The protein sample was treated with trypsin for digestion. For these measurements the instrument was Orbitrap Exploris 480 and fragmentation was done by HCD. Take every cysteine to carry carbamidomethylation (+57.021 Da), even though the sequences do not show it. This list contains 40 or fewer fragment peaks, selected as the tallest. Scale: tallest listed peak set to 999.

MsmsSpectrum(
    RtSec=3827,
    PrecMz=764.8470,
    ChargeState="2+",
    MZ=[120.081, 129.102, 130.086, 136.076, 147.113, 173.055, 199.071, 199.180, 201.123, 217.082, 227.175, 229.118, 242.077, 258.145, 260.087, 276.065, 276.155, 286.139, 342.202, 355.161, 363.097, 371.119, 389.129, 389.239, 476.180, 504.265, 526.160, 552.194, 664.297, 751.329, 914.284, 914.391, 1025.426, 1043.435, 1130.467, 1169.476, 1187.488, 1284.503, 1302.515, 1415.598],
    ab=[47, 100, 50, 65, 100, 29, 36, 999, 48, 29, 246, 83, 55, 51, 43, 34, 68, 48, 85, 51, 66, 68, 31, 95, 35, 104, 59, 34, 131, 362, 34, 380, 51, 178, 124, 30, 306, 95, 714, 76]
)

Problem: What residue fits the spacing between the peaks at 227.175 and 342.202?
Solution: Difference 115.027, in line with aspartate (D) (residue mass 115.027).

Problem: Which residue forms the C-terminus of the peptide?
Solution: Lysine, i.e. K.

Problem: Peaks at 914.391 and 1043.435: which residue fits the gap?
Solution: Delta = 129.044; match: glutamate (E) (residue mass 129.043).

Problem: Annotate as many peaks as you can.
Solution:
147.11 → y1
276.16 → y2
389.24 → y3
504.27 → y4
664.30 → y5
751.33 → y6
914.39 → y7
1043.44 → y8
1130.47 → y9
1187.49 → y10
1302.52 → y11
1415.60 → y12
227.18 → b2
342.20 → b3
1025.43 → b9
129.10 → y1-H2O
130.09 → y1-NH3
258.15 → y2-H2O
1169.48 → y10-H2O
1284.50 → y11-H2O
199.18 → a2
173.06 → internal DG
199.07 → internal SE-H2O
201.12 → internal LD-CO
217.08 → internal SE
229.12 → internal LD
242.08 → internal DGS-H2O
260.09 → internal DGS
276.07 → internal CD
286.14 → internal LDG
363.10 → internal SCD
389.13 → internal DGSE
476.18 → internal SCDL
526.16 → internal YSCD
136.08 → immonium Y

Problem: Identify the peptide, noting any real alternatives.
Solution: LLDGSEYSCDLEK
Match probability: 0.99